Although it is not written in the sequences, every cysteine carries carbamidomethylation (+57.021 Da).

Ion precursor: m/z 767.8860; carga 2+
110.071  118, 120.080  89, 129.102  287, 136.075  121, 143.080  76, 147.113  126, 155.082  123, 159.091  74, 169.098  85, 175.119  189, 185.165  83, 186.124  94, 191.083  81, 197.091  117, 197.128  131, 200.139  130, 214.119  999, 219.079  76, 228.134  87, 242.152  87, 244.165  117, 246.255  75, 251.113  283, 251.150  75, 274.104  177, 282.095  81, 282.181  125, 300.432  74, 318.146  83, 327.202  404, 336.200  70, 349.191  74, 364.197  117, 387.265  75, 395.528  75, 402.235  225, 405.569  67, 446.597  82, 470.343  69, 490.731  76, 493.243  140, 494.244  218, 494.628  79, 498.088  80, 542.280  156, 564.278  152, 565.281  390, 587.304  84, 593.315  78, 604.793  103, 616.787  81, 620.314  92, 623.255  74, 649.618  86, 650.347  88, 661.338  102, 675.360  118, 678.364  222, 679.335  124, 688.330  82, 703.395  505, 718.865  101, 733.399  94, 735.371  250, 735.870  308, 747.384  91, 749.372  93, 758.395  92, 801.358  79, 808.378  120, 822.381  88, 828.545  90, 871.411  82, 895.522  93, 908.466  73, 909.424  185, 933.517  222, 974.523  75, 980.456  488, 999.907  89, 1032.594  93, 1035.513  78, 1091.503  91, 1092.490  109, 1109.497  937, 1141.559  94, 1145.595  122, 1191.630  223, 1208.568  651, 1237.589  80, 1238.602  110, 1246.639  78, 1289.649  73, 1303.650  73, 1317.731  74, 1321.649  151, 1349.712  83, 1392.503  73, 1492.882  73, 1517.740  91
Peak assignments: 175.119 (y1 +R), 542.280 (y4 +FGY), 679.335 (y5 +H), 808.378 (y6 +E), 909.424 (y7 +T), 980.456 (y8 +A), 490.731 (y8++), 1109.497 (y9 +E), 1208.568 (y10 +V), 604.793 (y10++), 1321.649 (y11 +I), 661.338 (y11++), 214.119 (b2 +VN), 327.202 (b3 +I), 1091.503 (y9-H2O), 1092.490 (y9-NH3), 1303.650 (y11-H2O), 197.091 (b2-NH3), 186.124 (a2), 110.071 (Imm-H), 120.080 (Imm-F), 136.075 (Imm-Y)
Best match: VNIVEATEHFGYR
Estimated confidence: 0.99
Next best: -
Mods: none
Monoisotopic mass: 1533.7576 Da
Precursor error: -0.1 ppm
Share of listed intensity explained: 37%
Bond coverage: 9 of 12
Measured neutral mass: 1533.757 Da

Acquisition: Recorded for this sample: run type: standard. Fragmented by HCD. Sample: chemically synthesised peptides.